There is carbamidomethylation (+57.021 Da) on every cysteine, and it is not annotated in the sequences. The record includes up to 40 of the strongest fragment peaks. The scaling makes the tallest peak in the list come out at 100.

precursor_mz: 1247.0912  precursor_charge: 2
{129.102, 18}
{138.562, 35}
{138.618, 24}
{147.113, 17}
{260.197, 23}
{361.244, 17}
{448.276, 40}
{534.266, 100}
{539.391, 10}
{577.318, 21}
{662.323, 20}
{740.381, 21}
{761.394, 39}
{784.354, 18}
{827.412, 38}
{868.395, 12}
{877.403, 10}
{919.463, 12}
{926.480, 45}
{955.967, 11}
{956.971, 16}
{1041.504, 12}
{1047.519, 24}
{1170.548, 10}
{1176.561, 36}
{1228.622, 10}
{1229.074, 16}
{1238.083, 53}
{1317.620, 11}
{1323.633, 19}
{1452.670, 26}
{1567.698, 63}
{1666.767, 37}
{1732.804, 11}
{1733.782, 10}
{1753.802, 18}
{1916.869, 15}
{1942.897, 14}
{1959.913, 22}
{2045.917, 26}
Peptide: RVYDQVGTQEFEDVSYESTLK (confidence 99%)
Monoisotopic mass: 2492.1707 Da | Explained intensity: 85% | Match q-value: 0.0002 | Protein match: Thimet oligopeptidase (THOP1, P52888) | Location: 46-66 | Species: Homo sapiens | Neutral mass: 2492.168 Da | Order taken from the database: R1-D4, G7-T8
Fragment assignments:
ion	m/z
b4+	534.27
b13+	1567.70
precursor-H2O++	1238.08
y8+	926.48
y4+	448.28
b6+	761.39
y7+	827.41
b14+	1666.77
b10+	1176.56
b12+	1452.67
b17+	2045.92
b9+	1047.52
y2+	260.20
y17+	1959.91
y6+	740.38
y5+	577.32
b5+	662.32
b11+	1323.63
b13++	784.35
y1-H2O+	129.10
b15+	1753.80
y1+	147.11
y3+	361.24
b16+	1916.87
y17-NH3+	1942.90
y9+	1041.50
b15-H2O++	868.40
b8+	919.46
y11+	1317.62
y10+	1170.55
b15++	877.40

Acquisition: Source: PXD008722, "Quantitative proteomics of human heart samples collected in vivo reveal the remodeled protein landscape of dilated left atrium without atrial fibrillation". Material from Homo sapiens was analysed. The sample: material: right atrium biopsy; clinical group: mitral valve regurgitation; fraction: 1. Peptides were produced with trypsin as the protease. Fragmentation: HCD; instrument: Q Exactive.